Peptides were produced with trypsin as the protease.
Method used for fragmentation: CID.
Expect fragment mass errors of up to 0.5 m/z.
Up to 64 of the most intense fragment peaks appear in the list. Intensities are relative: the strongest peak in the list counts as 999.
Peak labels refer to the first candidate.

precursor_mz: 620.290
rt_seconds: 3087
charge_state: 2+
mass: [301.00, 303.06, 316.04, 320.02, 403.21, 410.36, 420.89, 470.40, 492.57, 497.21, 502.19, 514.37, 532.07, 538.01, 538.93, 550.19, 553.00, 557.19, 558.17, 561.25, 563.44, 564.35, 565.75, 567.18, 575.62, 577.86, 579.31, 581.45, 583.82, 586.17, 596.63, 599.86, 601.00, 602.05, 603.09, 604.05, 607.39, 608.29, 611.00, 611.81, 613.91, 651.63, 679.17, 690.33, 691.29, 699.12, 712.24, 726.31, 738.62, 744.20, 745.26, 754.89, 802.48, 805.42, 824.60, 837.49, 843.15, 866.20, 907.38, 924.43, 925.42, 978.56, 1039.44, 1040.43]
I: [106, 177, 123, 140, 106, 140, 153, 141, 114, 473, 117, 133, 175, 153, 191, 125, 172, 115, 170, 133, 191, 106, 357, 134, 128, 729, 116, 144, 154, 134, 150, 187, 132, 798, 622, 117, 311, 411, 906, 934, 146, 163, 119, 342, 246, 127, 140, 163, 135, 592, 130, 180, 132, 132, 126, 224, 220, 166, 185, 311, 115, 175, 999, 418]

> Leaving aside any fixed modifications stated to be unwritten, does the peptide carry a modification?
No, there is none to report.

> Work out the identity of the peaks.
561.25  y5
690.33  y6
837.49  y7
924.43  y8
1039.44  y9
403.21  b4
550.19  b5
907.38  b8
611.00  precursor-H2O^2
925.42  y8 M+1
1040.43  y9 M+1

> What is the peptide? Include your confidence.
{"SLDSFEDLDAK": "99%"}